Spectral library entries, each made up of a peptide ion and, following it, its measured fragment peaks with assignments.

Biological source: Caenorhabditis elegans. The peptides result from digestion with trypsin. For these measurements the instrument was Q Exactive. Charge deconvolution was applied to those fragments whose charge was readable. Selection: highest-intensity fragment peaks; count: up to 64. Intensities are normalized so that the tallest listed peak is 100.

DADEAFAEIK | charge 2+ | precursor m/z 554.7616
140.045	32	?
141.066	6	?
147.113	19	y1
152.056	100	?
157.133	6	?
159.076	72	a2
159.090	16	?
170.060	7	?
185.128	6	?
187.071	36	b2
217.081	11	int(DE-CO)
219.079	5	?
245.076	16	int(DE)
260.196	29	y2
270.873	5	?
284.100	6	?
302.099	13	b3
316.113	7	int(ADE)
348.155	15	int(EAF)
440.737	6	?
608.272	6	?
634.535	6	?
678.377	15	y6
688.354	7	?
922.454	13	y8
971.177	6	?
992.716	9	?
1142.429	6	?
Conf.: high